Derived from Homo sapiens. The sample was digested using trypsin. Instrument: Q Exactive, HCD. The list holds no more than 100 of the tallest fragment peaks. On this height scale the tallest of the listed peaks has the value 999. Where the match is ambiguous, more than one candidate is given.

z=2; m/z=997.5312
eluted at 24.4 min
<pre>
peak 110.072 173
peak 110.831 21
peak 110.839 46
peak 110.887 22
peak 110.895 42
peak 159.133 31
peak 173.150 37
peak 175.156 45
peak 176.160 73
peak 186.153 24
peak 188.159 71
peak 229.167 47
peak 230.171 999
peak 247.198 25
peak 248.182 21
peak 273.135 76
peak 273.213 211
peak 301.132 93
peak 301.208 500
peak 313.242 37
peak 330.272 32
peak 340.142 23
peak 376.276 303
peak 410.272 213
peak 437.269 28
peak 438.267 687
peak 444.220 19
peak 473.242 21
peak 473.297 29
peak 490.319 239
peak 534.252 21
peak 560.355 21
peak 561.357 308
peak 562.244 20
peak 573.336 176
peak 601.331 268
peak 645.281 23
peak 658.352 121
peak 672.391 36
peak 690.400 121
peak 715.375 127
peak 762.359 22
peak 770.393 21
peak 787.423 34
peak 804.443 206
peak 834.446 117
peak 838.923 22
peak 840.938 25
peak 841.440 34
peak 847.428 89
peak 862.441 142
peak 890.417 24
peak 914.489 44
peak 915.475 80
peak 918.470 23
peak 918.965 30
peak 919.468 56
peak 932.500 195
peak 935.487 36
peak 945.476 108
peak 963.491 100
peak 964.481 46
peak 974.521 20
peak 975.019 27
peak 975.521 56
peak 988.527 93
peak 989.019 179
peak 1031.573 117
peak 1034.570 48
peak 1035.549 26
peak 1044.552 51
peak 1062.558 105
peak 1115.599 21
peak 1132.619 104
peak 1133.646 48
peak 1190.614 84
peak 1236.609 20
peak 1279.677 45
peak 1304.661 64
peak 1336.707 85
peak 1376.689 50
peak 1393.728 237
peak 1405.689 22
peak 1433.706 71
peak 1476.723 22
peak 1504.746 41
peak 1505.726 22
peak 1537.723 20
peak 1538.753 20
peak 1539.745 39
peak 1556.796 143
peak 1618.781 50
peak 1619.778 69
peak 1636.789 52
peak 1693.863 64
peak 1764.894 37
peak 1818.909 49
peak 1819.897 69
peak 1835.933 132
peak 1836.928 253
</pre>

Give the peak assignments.
376.276 is y1 +K[+229.1629]; 490.319 is y2 +N; 561.357 is y3 +A; 690.400 is y4 +E; 804.443 is y5 +N; 932.500 is y6 +Q; 1031.573 is y7 +V; 1132.619 is y8 +T; 1279.677 is y9 +F; 1336.707 is y10 +G; 1393.728 is y11 +G; 1556.796 is y12 +Y; 1693.863 is y13 +H; 847.428 is y13²⁺; 301.208 is b1 +[+229.1629]-A; 438.267 is b2 +H; 601.331 is b3 +Y; 658.352 is b4 +G; 715.375 is b5 +G; 862.441 is b6 +F; 963.491 is b7 +T; 1062.558 is b8 +V; 1190.614 is b9 +Q; 1304.661 is b10 +N; 1433.706 is b11 +E; 1504.746 is b12 +A; 1618.781 is b13 +N; 473.297 is y2-NH3; 672.391 is y4-H2O; 787.423 is y5-NH3; 914.489 is y6-H2O; 915.475 is y6-NH3; 1115.599 is y8-NH3; 770.393 is y12-NH3²⁺; 838.923 is y13-NH3²⁺; 945.476 is b7-H2O; 473.242 is b7-H2O²⁺; 1044.552 is b8-H2O; 273.213 is a1; 410.272 is a2; 573.336 is a3; 834.446 is a6; 1034.570 is a8; 988.527 is parent-H2O²⁺; 989.019 is parent-NH3²⁺; 273.135 is int(HY-CO); 301.132 is int(HY); 110.072 is imm(H); 230.171 is whole tag; 1619.778 is b13 iso1

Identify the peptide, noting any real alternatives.
[+229.1629]-AHYGGFTVQNEANK[+229.1629]
Estimated confidence: near certain

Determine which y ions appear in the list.
y1, y2, y3, y4, y5, y6, y7, y8, y9, y10, y11, y12 and y13.

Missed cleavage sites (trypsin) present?
It has none.